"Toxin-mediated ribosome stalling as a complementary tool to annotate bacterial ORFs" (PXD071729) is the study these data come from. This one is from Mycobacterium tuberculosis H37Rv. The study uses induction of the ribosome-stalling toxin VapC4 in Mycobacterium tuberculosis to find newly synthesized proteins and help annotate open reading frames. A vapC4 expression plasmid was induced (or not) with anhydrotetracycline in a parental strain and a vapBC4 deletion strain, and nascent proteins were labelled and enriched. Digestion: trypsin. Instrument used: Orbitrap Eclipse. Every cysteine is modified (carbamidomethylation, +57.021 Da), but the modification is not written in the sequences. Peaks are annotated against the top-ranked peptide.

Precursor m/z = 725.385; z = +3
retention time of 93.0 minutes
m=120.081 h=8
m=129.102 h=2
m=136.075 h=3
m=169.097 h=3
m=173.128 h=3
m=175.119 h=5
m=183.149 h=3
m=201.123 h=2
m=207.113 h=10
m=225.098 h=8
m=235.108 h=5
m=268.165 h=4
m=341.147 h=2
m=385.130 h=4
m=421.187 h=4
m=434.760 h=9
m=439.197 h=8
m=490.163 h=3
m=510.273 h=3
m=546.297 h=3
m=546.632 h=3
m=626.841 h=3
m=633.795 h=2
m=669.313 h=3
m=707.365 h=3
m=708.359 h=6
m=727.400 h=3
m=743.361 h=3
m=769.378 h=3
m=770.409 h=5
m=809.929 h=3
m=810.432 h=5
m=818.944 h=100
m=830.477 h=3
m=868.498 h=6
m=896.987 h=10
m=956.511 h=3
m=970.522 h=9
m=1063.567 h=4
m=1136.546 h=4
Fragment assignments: 175.119 is y1, 434.760 is y8++, 626.841 is y12++, 770.409 is y15++, 818.944 is y16++, 896.987 is y18++, 970.522 is y19++, 235.108 is b2, 439.197 is b4, 1063.567 is y10-NH3, 809.929 is y16-H2O++, 810.432 is y16-NH3++, 421.187 is b4-H2O, 207.113 is a2, 169.097 is int(AP), 173.128 is int(SI-CO), 201.123 is int(SI), 341.147 is int(APDG), 120.081 is F immonium
Peptide call: SFFGVPSSITAPDGRPVNAVR
Reliability: 90%
Modifications: none; Chemical formula: C97H152N28O29; Calculated mass: 2173.1280 Da; Intensity explained: 72%; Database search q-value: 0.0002; Measured neutral mass: 2173.133 Da